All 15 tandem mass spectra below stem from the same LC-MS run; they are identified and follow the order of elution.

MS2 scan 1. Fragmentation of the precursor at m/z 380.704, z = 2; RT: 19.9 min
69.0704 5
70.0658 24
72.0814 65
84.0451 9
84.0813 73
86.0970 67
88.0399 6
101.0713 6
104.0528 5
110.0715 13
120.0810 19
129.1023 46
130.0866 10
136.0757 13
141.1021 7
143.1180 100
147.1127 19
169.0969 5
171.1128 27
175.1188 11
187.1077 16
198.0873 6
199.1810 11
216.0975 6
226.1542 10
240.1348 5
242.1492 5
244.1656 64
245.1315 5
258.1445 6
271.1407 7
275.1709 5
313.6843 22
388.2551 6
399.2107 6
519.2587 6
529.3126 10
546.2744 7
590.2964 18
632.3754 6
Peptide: AVASGMPK (highly likely, 95%)
PTMs: none | Formula: C32H57N9O10S | Monoisotopic mass: 759.3949 Da | Protein's organism: Dreissena polymorpha
Identified fragments: 70.0658 imm. P; 72.0814 imm. V; 84.0813 imm. K-NH3; 104.0528 imm. M; 129.1023 y(1)-H2O; 130.0866 y(1)-NH3; 143.1180 a(2); 147.1127 y(1); 171.1128 b(2); 198.0873 int. ASG-H2O; 216.0975 int. ASG; 226.1542 y(2)-H2O; 240.1348 int. VAS-H2O; 242.1492 b(3); 244.1656 y(2); 258.1445 int. VAS; 519.2587 y(5); 590.2964 y(6)

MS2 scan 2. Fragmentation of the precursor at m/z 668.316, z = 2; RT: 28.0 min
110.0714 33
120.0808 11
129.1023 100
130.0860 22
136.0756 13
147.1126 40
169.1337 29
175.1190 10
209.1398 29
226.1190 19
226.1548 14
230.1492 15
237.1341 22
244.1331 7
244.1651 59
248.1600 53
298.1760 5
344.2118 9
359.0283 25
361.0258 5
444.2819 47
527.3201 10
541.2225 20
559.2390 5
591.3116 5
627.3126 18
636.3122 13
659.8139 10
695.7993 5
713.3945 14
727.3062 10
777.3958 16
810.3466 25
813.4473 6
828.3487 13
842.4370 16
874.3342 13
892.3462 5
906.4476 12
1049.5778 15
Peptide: EGDKEWM(ox)PVTK (almost certain, 99%)
PTMs: oxidation on M7 | Formula: C58H90N14O20S | Monoisotopic mass: 1334.6177 Da | Protein's organism: Dreissena polymorpha
Identified fragments: 129.1023 y(1)-H2O; 130.0860 y(1)-NH3; 147.1126 y(1); 230.1492 y(2)-H2O; 248.1600 y(2); 298.1760 int. PVT; 444.2819 y(4); 527.3201 y(5)-CH4SO; 541.2225 b(5)-H2O; 559.2390 b(5); 591.3116 y(5); 636.3122 prec-CH4SO++; 659.8139 prec-NH3++; 713.3945 y(6)-CH4SO; 727.3062 b(6)-H2O; 777.3958 y(6); 828.3487 b(7)-CH4SO; 842.4370 y(7)-CH4SO; 874.3342 b(7)-H2O; 892.3462 b(7); 906.4476 y(7)

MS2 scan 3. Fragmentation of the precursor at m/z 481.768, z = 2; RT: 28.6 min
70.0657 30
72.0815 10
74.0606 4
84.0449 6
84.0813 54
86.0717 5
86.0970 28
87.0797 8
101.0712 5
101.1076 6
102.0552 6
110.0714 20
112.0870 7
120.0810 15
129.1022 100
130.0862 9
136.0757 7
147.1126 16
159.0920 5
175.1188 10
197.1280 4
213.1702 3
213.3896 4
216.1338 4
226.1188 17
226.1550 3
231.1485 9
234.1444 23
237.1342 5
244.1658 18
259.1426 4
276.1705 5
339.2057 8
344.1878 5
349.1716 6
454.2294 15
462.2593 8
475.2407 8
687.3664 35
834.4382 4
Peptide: KFPQIDSK (almost certain, 99%)
PTMs: none | Formula: C44H71N11O13 | Monoisotopic mass: 961.5233 Da | Protein's organism: Dreissena polymorpha
Identified fragments: 70.0657 imm. P; 84.0449 imm. Q-NH3; 84.0813 imm. K-NH3; 86.0970 imm. L/I; 101.0712 imm. Q; 101.1076 a(1); 120.0810 imm. F; 129.1022 y(1)-H2O; 130.0862 y(1)-NH3; 147.1126 y(1); 216.1338 y(2)-H2O; 234.1444 y(2); 259.1426 b(2)-NH3; 276.1705 b(2); 344.1878 y(6)++; 349.1716 y(3); 454.2294 int. PQID; 462.2593 y(4); 687.3664 y(6); 834.4382 y(7)

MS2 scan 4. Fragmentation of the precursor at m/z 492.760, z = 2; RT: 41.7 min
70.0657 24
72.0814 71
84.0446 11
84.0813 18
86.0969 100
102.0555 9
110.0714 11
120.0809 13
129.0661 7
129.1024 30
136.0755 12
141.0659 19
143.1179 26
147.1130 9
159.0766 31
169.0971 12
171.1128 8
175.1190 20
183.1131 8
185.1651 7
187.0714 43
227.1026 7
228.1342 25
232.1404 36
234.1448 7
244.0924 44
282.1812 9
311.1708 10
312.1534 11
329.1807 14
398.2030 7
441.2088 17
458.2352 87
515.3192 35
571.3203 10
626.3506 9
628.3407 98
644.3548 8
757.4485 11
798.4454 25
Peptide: GEGLGLPEGR (almost certain, 99%)
PTMs: none | Formula: C41H69N13O15 | Monoisotopic mass: 983.5036 Da | Protein's organism: Dreissena polymorpha
Identified fragments: 70.0657 imm. P; 84.0446 imm. E-H2O; 86.0969 imm. L/I; 102.0555 imm. E; 143.1179 int. GL-CO; 159.0766 a(2); 171.1128 int. GL; 175.1190 y(1); 187.0714 b(2); 227.1026 int. PE; 228.1342 int. GLG; 232.1404 y(2); 244.0924 b(3); 441.2088 y(4)-NH3; 458.2352 y(4); 571.3203 y(5); 628.3407 y(6); 798.4454 y(8)

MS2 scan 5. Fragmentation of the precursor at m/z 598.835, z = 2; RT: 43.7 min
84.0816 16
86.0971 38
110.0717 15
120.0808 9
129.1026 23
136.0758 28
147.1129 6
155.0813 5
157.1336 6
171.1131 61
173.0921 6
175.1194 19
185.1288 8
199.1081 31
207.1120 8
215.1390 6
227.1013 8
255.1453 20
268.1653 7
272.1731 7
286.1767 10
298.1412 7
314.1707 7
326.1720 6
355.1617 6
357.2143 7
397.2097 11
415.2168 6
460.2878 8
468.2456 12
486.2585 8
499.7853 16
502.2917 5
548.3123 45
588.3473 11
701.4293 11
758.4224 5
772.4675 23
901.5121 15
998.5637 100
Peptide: TPPEAIQVVSR (almost certain, 99%)
PTMs: none | Formula: C52H89N15O17 | Monoisotopic mass: 1195.6561 Da | Protein's organism: Dreissena polymorpha
Identified fragments: 86.0971 imm. L/I; 157.1336 int. AI-CO; 171.1131 a(2); 175.1194 y(1); 185.1288 int. AI; 199.1081 b(2); 227.1013 int. PE; 268.1653 a(3); 286.1767 int. VVS; 298.1412 int. PEA; 314.1707 int. EAI; 460.2878 y(4); 499.7853 y(9)++; 548.3123 y(10)++; 588.3473 y(5); 701.4293 y(6); 772.4675 y(7); 901.5121 y(8); 998.5637 y(9)

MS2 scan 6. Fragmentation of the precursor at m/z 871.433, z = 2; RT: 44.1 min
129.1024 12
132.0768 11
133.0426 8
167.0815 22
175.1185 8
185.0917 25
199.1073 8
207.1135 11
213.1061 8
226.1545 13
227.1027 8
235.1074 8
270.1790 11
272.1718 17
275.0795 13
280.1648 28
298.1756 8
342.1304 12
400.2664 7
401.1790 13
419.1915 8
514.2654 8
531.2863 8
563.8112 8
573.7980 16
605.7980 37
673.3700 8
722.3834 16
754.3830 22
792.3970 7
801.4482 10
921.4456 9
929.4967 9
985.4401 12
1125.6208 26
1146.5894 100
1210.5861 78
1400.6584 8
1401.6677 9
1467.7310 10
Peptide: YAPSIPKENFTAM(ox)TR (highly likely, 90%)
PTMs: oxidation on M13 | Formula: C77H120N20O24S | Monoisotopic mass: 1740.8505 Da
Identified fragments: 175.1185 y(1); 207.1135 a(2); 235.1074 b(2); 280.1648 int. PSI-H2O; 298.1756 int. PSI; 401.1790 b(4)-H2O; 419.1915 b(4); 514.2654 b(5)-H2O; 531.2863 y(5)-CH4SO; 573.7980 y(10)-CH4SO++; 605.7980 y(10)++; 722.3834 y(13)-CH4SO++; 754.3830 y(13)++; 792.3970 y(7)-CH4SO; 921.4456 y(8)-CH4SO; 985.4401 y(8); 1146.5894 y(10)-CH4SO; 1210.5861 y(10)

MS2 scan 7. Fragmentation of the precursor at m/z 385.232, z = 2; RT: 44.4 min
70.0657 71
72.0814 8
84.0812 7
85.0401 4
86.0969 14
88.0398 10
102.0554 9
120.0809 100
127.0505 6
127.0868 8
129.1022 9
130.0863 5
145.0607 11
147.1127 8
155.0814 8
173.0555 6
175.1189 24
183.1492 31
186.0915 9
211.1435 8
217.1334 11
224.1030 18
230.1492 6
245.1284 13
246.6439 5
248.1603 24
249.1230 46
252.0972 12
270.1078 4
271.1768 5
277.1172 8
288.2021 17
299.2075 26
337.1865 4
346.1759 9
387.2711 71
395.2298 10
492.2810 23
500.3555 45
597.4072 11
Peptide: DGPIVLR (almost certain, 98%)
PTMs: none | Formula: C34H60N10O10 | Monoisotopic mass: 768.4494 Da
Identified fragments: 70.0657 imm. P; 72.0814 imm. V; 86.0969 imm. L/I; 88.0398 a(1); 127.0868 int. GP-CO; 145.0607 a(2); 155.0814 int. GP; 173.0555 b(2); 175.1189 y(1); 183.1492 int. PI-CO; 211.1435 int. PI; 252.0972 b(3)-H2O; 270.1078 b(3); 271.1768 y(2)-NH3; 288.2021 y(2); 299.2075 y(5)++; 387.2711 y(3); 500.3555 y(4); 597.4072 y(5)

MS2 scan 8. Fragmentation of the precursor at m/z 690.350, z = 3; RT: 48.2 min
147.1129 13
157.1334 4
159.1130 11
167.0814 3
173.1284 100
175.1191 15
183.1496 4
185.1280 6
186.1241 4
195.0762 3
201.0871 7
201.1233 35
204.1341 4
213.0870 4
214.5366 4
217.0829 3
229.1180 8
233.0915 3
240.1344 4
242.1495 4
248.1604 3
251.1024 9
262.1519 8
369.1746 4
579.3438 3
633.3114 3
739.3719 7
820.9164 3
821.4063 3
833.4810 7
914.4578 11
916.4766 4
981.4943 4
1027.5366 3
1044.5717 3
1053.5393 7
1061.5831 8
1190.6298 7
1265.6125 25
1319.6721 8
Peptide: SILDYSAEEDLSDEKVKK (highly likely, 90%)
PTMs: none | Formula: C89H145N21O35 | Monoisotopic mass: 2068.0212 Da | Protein's organism: Dreissena polymorpha
Identified fragments: 147.1129 y(1); 173.1284 a(2); 201.0871 int. AE; 201.1233 b(2); 229.1180 int. LD; 233.0915 int. YS-H2O; 251.1024 int. YS; 739.3719 y(13)++; 820.9164 y(14)++; 833.4810 y(7); 1044.5717 y(9)-NH3; 1061.5831 y(9); 1190.6298 y(10); 1319.6721 y(11)

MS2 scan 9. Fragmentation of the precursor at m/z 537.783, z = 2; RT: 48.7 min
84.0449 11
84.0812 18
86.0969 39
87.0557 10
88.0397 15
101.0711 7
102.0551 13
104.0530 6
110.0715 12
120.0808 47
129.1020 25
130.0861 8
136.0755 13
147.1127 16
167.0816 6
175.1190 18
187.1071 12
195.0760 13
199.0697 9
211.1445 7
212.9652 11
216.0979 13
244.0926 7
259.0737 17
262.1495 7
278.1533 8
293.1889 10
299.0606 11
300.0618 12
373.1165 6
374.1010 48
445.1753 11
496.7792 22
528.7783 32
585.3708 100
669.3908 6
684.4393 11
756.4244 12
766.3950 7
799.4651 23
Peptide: QM(ox)DVPLLSR (highly likely, 95%)
PTMs: oxidation on M2 | Formula: C45H79N13O15S | Monoisotopic mass: 1073.5539 Da
Identified fragments: 84.0449 imm. Q-NH3; 86.0969 imm. L/I; 88.0397 imm. D; 101.0711 a(1); 104.0530 imm. M; 175.1190 y(1); 211.1445 int. PL; 259.0737 b(2)-NH3; 262.1495 y(2); 293.1889 y(5)++; 373.1165 b(3)-H2O; 374.1010 b(3)-NH3; 528.7783 prec-H2O++; 585.3708 y(5); 684.4393 y(6); 799.4651 y(7)

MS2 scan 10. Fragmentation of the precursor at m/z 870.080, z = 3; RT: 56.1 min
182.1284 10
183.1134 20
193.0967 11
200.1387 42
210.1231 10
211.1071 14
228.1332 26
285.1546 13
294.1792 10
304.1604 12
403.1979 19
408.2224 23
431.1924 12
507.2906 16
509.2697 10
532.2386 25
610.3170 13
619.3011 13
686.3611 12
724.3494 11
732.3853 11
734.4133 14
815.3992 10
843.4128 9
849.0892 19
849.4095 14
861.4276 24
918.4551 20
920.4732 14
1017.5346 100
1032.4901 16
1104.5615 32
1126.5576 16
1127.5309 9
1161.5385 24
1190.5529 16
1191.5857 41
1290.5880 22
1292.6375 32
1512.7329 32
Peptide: AMREVVEM(ox)LDKEENGELSVEER (almost certain, 99%)
PTMs: oxidation on M8 | Formula: C106H178N30O42S2 | Monoisotopic mass: 2607.2156 Da | Protein's organism: Dreissena polymorpha
Identified fragments: 304.1604 y(2); 619.3011 y(5); 686.3611 b(6); 724.3494 b(12)++; 732.3853 y(6); 815.3992 b(7); 843.4128 y(7)-H2O; 861.4276 y(7); 918.4551 y(8); 1032.4901 y(9); 1126.5576 b(10)-CH4SO; 1161.5385 y(10); 1190.5529 b(10); 1290.5880 y(11)
Probably co-isolated: QVGYTSSPGEGGIVNFK (2+, m/z 870.44): 228.1332 b(2); 285.1546 b(3); 294.1792 y(2); 408.2224 y(3); 507.2906 y(4); 734.4133 y(7); 1017.5346 y(10); 1104.5615 y(11); 1292.6375 y(13); 1512.7329 y(15)

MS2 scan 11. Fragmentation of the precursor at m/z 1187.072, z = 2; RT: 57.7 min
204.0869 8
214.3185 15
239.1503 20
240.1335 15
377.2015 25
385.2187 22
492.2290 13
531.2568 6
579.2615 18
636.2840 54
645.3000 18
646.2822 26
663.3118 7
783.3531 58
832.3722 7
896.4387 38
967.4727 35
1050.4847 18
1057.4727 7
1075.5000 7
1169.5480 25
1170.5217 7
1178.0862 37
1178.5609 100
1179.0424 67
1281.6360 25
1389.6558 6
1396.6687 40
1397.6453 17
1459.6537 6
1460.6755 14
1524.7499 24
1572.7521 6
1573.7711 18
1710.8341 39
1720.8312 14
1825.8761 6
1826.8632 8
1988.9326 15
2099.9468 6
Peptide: QKQYDWKDSNLALFGSDTEK (almost certain, 99%)
PTMs: none | Formula: C105H157N27O36 | Monoisotopic mass: 2372.1285 Da
Identified fragments: 239.1503 b(2)-H2O; 240.1335 b(2)-NH3; 377.2015 y(3); 385.2187 b(3); 492.2290 y(4); 531.2568 b(4)-NH3; 579.2615 y(5); 636.2840 y(6); 645.3000 b(5)-H2O; 646.2822 b(5)-NH3; 663.3118 b(5); 783.3531 y(7); 832.3722 b(6)-NH3; 896.4387 y(8); 967.4727 y(9); 1050.4847 y(18)-NH3++; 1075.5000 b(8)-NH3; 1178.5609 prec-NH3++; 1281.6360 y(12); 1389.6558 b(11)-NH3; 1396.6687 y(13); 1460.6755 b(12)-NH3; 1524.7499 y(14); 1573.7711 b(13)-NH3; 1710.8341 y(15); 1720.8312 b(14)-NH3; 1825.8761 y(16); 1988.9326 y(17); 2099.9468 y(18)-NH3

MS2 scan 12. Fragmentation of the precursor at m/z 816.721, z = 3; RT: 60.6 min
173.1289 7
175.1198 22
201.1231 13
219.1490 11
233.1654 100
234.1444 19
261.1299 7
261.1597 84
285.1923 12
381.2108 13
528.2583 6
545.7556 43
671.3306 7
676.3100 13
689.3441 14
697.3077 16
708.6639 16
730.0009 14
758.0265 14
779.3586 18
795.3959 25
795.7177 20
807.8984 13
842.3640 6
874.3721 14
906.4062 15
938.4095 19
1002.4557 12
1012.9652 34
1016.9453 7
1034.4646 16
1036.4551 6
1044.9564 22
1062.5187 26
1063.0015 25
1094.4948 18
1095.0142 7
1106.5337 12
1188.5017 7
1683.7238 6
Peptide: LFVGGVKDDMSEDM(ox)IREEFSK (highly likely, 90%)
PTMs: oxidation on M14 | Formula: C105H166N26O37S2 | Monoisotopic mass: 2447.1349 Da | Protein's organism: Dreissena polymorpha
Identified fragments: 233.1654 a(2); 234.1444 y(2); 261.1597 b(2); 285.1923 int. GVK; 381.2108 y(3); 528.2583 y(8)++; 697.3077 b(13)++; 730.0009 y(19)+++; 795.3959 y(6); 874.3721 y(14)++; 906.4062 y(15)-CH4SO++; 938.4095 y(15)++; 1012.9652 y(18)-CH4SO++; 1034.4646 b(18)++; 1036.4551 y(18)-NH3++; 1044.9564 y(18)++; 1062.5187 b(10); 1094.4948 y(19)++

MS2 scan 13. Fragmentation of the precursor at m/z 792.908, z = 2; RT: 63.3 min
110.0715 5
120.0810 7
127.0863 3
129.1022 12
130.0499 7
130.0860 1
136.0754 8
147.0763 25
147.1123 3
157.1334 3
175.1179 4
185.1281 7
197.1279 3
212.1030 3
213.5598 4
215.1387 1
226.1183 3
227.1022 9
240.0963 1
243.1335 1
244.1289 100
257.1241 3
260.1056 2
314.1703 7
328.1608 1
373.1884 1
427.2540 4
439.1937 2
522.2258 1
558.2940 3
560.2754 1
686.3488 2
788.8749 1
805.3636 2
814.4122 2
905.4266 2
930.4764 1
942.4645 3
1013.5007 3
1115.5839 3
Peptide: ALEIMQQQAQTVPQ (almost certain, 99%)
PTMs: none | Formula: C67H113N19O23S | Monoisotopic mass: 1583.7977 Da | Protein's organism: Dreissena polymorpha
Identified fragments: 130.0499 y(1)-NH3; 147.0763 y(1); 157.1334 a(2); 185.1281 b(2); 197.1279 int. VP; 215.1387 int. LE-CO; 226.1183 y(2)-H2O; 227.1022 y(2)-NH3; 243.1335 int. LE; 244.1289 y(2); 257.1241 int. QQ; 260.1056 int. MQ; 314.1703 b(3); 328.1608 int. QQA; 373.1884 int. IMQ; 427.2540 b(4); 558.2940 b(5); 686.3488 b(6); 814.4122 b(7); 942.4645 b(8); 1013.5007 b(9)

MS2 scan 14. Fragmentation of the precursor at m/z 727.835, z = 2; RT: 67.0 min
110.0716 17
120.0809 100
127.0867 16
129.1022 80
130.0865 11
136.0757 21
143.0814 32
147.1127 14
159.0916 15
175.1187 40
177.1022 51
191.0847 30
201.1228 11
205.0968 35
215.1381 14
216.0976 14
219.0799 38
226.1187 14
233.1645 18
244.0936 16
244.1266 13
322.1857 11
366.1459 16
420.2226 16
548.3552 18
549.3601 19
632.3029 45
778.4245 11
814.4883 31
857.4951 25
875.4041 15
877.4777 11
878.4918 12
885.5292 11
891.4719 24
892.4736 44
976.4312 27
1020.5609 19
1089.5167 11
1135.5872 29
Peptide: SMFLTNEPDWSK (almost certain, 99%)
PTMs: none | Formula: C65H95N15O21S | Monoisotopic mass: 1453.6548 Da | Protein's organism: Dreissena polymorpha
Identified fragments: 120.0809 imm. F; 129.1022 y(1)-H2O; 130.0865 y(1)-NH3; 147.1127 y(1); 159.0916 imm. W; 191.0847 a(2); 219.0799 b(2); 366.1459 b(3); 420.2226 y(3); 632.3029 y(5); 976.4312 y(8); 1089.5167 y(9)

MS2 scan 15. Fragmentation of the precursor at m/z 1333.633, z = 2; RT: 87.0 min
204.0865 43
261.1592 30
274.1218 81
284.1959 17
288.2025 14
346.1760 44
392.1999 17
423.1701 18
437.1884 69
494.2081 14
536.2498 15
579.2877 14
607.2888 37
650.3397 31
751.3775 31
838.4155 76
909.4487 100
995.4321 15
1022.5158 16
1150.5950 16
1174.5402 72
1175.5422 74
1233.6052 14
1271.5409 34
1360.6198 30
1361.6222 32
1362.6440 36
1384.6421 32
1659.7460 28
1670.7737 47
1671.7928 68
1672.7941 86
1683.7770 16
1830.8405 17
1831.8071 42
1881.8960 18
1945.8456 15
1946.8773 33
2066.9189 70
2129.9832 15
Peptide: AVLAASSPYFFQLFESSDTDDSLR (highly likely, 90%)
PTMs: none | Formula: C120H176N28O41 | Monoisotopic mass: 2665.2548 Da | Protein's organism: Dreissena polymorpha
Identified fragments: 284.1959 b(3); 288.2025 y(2); 995.4321 y(9); 1271.5409 y(11); 1384.6421 y(12); 1659.7460 y(14); 2066.9189 y(17)
Probably co-isolated: LC(cam)YVALDFEQEM(ox)QIASTSSSLEK (2+, m/z 1333.12): 274.1218 b(2); 536.2498 b(4); 607.2888 b(5); 751.3775 y(7); 838.4155 y(8); 909.4487 y(9); 1150.5950 y(11); 1683.7770 y(15); 1830.8405 y(16); 2129.9832 y(19)

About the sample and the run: Material from Dreissena polymorpha was analysed. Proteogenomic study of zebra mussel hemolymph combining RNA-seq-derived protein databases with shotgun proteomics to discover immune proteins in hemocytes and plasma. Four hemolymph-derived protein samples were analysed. Digest: trypsin. Spectrometer: Q Exactive.